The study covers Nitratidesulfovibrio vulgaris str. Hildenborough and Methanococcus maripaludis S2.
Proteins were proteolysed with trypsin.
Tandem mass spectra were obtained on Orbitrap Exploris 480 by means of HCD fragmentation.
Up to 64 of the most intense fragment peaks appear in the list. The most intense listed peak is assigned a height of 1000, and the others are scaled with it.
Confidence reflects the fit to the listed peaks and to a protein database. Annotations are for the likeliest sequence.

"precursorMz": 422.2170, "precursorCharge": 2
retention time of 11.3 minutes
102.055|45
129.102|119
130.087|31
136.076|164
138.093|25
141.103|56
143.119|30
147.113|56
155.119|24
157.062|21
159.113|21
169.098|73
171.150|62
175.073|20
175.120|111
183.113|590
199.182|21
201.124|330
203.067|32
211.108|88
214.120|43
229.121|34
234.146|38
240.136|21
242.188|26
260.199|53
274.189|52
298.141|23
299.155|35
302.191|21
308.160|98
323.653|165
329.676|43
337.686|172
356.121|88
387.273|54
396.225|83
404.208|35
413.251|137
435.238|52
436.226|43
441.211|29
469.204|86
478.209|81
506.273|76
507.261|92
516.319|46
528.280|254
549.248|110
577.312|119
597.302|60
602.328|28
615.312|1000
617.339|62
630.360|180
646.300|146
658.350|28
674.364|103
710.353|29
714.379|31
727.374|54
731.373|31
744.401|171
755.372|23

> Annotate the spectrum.
147.113 [y1], 260.199 [y2], 413.251 [y3], 528.280 [y4], 615.312 [y5], 308.160 [y5(2+)], 714.379 [y6], 229.121 [b2], 129.102 [y1-18], 130.087 [y1-17], 242.188 [y2-18], 396.225 [y3-17], 597.302 [y5-18], 299.155 [y5-18(2+)], 211.108 [b2-18], 298.141 [b3-18], 102.055 [a1], 201.124 [a2], 356.121 [int SDH(+15.99)], 469.204 [int SDH(+15.99)L]

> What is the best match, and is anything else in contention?
EVSDH(+15.99)LK
Estimated probability: 90%

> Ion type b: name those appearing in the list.
b2.

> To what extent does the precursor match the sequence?
m/z calculated: 422.2140. Resulting error: +7.2 ppm.